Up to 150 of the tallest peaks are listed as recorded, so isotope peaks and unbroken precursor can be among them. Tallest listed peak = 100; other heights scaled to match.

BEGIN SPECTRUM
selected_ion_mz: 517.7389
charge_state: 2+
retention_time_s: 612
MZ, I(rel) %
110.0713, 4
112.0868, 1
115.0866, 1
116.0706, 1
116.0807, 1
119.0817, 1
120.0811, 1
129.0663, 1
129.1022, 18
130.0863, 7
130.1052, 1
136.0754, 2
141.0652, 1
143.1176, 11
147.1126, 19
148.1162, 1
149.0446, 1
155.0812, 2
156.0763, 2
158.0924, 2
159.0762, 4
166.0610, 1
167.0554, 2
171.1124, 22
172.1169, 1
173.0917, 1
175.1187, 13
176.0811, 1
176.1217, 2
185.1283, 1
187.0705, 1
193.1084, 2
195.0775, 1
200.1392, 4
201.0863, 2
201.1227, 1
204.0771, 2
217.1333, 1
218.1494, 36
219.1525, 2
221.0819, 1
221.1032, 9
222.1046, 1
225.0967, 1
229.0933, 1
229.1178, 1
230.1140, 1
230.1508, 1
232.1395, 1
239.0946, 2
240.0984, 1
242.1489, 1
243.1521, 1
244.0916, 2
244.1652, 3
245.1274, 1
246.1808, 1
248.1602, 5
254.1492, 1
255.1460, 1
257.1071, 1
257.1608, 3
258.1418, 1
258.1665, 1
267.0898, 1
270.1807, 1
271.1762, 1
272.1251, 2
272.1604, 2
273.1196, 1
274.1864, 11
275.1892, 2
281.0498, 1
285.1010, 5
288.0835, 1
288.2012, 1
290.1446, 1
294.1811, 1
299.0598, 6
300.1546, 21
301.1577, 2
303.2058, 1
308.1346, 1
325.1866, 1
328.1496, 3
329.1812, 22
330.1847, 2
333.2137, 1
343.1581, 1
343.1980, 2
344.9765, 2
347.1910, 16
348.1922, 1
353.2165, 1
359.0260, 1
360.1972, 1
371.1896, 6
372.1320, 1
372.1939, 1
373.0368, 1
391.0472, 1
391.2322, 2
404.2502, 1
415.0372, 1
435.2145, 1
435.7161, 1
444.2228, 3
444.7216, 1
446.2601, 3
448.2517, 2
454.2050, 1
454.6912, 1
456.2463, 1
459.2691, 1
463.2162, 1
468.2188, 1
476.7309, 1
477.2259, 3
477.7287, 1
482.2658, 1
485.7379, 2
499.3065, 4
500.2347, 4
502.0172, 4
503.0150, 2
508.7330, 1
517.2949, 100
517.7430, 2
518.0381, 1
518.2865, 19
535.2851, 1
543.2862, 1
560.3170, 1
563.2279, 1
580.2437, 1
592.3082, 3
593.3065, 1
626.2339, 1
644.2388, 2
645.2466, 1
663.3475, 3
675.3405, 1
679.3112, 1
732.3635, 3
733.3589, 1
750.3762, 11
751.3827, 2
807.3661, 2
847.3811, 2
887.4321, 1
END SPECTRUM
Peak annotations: 147.11 y1 +K, 294.18 y2 +F, 391.23 y3 +P, 448.25 y4 +G, 535.29 y5 +S, 592.31 y6 +G, 663.35 y7 +A, 750.38 y8 +S, 887.43 y9 +H, 444.22 y9++, 285.10 b2 +M[+15.9949]H, 372.13 b3 +S, 644.24 b7, 129.10 y1-H2O, 130.09 y1-NH3, 732.36 y8-H2O, 435.21 y9-H2O++, 221.10 b2-CH4SO, 267.09 b2-H2O, 308.13 b3-CH4SO, 580.24 b7-CH4SO, 626.23 b7-H2O, 257.11 a2, 485.74 prec-CH4SO++, 508.73 prec-H2O++, 110.07 imm. H, 120.08 imm. F, 130.11 y1-H2O iso1, 148.12 y1 iso1, 222.10 b2-CH4SO iso1, 435.72 y9-H2O++ iso1, 444.72 y9++ iso1, 593.31 y6 iso1, 645.25 b7 iso1, 751.38 y8 iso1
Best match: M[+15.9949]HSAGSGPFK
Estimated confidence: 0.99
Molecular formula: C44H67N13O14S; Monoisotopic mass: 1033.4651 Da; Mass error: -1.8 ppm; Matched intensity: 21%; Backbone bonds with an ion: 9 of 9; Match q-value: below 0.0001; Precursor neutral mass: 1033.463 Da; Stretches of unproven order: none

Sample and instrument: Proteolysis was carried out with trypsin. Spectra were recorded on Q Exactive using HCD fragmentation.